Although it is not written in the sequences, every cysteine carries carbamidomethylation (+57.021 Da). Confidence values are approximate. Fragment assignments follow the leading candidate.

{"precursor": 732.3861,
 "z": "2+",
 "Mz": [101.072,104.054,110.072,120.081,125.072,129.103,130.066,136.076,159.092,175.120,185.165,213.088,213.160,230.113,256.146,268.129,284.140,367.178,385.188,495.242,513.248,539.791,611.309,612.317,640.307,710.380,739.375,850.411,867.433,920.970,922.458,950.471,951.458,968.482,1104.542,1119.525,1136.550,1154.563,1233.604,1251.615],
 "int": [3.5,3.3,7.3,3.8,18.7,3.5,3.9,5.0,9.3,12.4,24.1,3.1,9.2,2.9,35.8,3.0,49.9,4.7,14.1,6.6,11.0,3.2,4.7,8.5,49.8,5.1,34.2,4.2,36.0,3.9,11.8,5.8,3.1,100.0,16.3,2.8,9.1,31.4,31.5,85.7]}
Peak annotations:
y1: 175.120
y6: 640.307
y7: 739.375
y8: 867.433
y9: 968.482
y10: 1154.563
y11: 1251.615
b2: 213.160
y8-NH3: 850.411
y9-H2O: 950.471
y9-NH3: 951.458
y10-H2O: 1136.550
y11-H2O: 1233.604
a2: 185.165
int TQ: 230.113
int PW-CO: 256.146
int PW: 284.140
int PWT-H2O: 367.178
int PWT: 385.188
int PWTQ: 513.248
int PWTQV: 612.317
imm(Q): 101.072
imm(Y): 136.076
imm(W): 159.092
Potential peptides:
#1 VLPWTQVSGGTYR (high, 99%)
PTMs: none | Calculated monoisotopic mass: 1462.7569 Da | Error: +0.5 ppm | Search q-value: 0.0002 | Protein's organism: Streptomyces rimosus

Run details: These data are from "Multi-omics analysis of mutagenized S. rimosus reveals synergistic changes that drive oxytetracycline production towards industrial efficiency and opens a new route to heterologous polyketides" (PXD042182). Sample species: Streptomyces rimosus subsp. rimosus. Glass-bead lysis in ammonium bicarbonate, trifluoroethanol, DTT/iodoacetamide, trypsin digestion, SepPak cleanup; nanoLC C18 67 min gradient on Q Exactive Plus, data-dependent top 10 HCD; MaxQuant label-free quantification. The sample: material: cells. Proteins were cut into peptides with trypsin. Charge deconvolution was applied to those fragments whose charge was readable.